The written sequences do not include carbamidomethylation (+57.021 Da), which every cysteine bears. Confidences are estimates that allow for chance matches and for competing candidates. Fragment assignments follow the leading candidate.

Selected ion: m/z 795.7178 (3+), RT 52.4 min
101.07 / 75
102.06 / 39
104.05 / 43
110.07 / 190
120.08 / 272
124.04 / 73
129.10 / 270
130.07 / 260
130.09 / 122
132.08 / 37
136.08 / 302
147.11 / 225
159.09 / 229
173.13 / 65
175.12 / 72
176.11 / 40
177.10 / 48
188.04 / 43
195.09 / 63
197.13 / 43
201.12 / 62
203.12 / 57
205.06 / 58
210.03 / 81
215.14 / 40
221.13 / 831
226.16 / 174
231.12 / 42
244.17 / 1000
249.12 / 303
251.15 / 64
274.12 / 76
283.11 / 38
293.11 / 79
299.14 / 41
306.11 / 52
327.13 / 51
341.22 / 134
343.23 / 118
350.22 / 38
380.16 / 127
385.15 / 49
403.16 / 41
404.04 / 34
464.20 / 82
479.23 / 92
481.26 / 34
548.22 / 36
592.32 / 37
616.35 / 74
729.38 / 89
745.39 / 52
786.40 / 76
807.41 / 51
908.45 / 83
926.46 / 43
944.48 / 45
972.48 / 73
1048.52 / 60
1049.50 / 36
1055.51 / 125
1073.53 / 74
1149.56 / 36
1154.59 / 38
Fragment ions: 102.06 E immonium, 104.05 M immonium, 110.07 H immonium, 120.08 F immonium, 129.10 y1-H2O, 130.09 y1-NH3, 136.08 Y immonium, 147.11 y1, 159.09 W immonium, 173.13 TV-CO internal, 195.09 HG internal, 197.13 VP internal, 201.12 TV internal, 205.06 GM[Oxidation] internal, 221.13 a2, 226.16 y2-H2O, 231.12 b2-H2O, 244.17 y2, 249.12 b2, 251.15 IH internal, 274.12 SW internal, 293.11 YE internal, 306.11 TGM[Oxidation] internal, 343.23 y3, 350.22 VIH internal, 380.16 b3, 385.15 ESW-H2O internal, 403.16 ESW internal, 479.23 b4, 481.26 MVIH internal, 592.32 b5, 616.35 y5, 729.38 b6, 745.39 y6, 786.40 b7, 908.45 y7, 944.48 a8, 972.48 b8, 1048.52 y9-CH4SO, 1055.51 b9-H2O, 1073.53 b9, 1149.56 y10-CH4SO, 1154.59 b10-H2O
Putative IDs:
1. TFMVIHGWTVTGM[Oxidation]YESWVPK	0.99
Formula: C112H161N25O29S2
Theoretical neutral mass: 2384.1333 Da
Precursor error: -0.7 ppm
Intensity explained: 81%
Backbone bonds with an ion: 14 of 19
Source protein: Lipoprotein lipase (LPL, P06858)
Location: 75-94
Residues the ladder does not order: T1-F2, V10-M13, S16-W17

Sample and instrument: The sample analysed here came from Homo sapiens. Conditions of this sample: material: ejaculated spermatozoa. Proteolysis: trypsin. These are HCD spectra.